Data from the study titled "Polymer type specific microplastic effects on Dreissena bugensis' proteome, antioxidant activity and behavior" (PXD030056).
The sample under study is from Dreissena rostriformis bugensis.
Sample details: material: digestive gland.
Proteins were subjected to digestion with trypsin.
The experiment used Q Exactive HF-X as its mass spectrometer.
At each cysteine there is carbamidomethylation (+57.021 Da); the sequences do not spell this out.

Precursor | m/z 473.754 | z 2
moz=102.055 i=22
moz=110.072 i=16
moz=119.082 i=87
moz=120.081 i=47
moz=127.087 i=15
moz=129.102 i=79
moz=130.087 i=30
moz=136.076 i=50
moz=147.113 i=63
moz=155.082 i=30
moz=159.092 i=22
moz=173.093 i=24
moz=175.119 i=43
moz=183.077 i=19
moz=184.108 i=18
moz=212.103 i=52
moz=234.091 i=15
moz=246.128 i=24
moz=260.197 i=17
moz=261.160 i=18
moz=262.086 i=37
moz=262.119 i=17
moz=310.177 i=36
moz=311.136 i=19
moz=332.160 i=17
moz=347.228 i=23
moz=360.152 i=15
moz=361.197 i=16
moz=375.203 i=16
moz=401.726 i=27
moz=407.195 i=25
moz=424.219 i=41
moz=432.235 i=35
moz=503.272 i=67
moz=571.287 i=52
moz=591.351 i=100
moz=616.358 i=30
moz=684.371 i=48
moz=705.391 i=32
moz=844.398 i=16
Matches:
1. SGPNPFSIK: 99%
PTMs: none | Molecular formula: C43H67N11O13 | Calculated monoisotopic mass: 945.4920 Da | Explained intensity: 32% | Cleavages seen: 6 of 8 | Protein match: All-trans-retinol 13,14-reductase (DPMN_007008, A0A9D4MVQ0) | Residues: 7-15 | Order not fixed by the main ion series: S1-G2, P5-F6
Peak assignments:
120.081 → immonium F
129.102 → y1-H2O
130.087 → y1-NH3
147.113 → y1
260.197 → y2
332.160 → PFS internal
347.228 → y3
401.726 → y7^2
591.351 → y5
705.391 → y6
Another precursor seems to contribute: TCLFNYK, 2+, precursor 473.23. Ions: b2 262.086, y2 310.177, y3 424.219, y4 571.287, y5 684.371, y6 844.398